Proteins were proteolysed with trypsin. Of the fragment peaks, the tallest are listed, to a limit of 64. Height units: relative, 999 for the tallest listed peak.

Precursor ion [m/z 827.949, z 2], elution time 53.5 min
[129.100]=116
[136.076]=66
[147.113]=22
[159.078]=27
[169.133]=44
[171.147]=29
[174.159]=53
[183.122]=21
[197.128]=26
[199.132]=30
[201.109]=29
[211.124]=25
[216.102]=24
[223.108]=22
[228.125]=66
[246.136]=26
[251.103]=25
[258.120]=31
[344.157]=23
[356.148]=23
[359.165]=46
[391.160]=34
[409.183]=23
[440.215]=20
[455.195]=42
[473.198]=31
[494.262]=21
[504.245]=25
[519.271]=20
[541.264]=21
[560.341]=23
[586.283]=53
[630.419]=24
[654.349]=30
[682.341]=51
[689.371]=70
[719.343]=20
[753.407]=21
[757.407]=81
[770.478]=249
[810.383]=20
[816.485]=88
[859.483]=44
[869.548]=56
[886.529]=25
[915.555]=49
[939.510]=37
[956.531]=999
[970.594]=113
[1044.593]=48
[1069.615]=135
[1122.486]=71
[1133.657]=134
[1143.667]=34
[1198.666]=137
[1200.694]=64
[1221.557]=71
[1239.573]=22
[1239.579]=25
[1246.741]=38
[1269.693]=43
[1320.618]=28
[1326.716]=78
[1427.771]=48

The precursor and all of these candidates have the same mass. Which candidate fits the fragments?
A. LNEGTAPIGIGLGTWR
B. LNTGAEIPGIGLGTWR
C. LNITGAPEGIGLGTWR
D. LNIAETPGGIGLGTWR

LNTGAEIPGIGLGTWR, labeled B. Matched b and y ion counts: 6 for A, 10 for B, 4 for C and 4 for D.

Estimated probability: 0.99
Matched peaks:
159.078 internal TG
344.157 internal NTGA
440.215 b5-NH3+
519.271 y4+
586.283 b6+
682.341 b7-NH3+
689.371 y6+
859.483 y8+
939.510 y9-NH3+
956.531 y9+
1069.615 y10+
1198.666 y11+
1269.693 y12+
1326.716 y13+
1427.771 y14+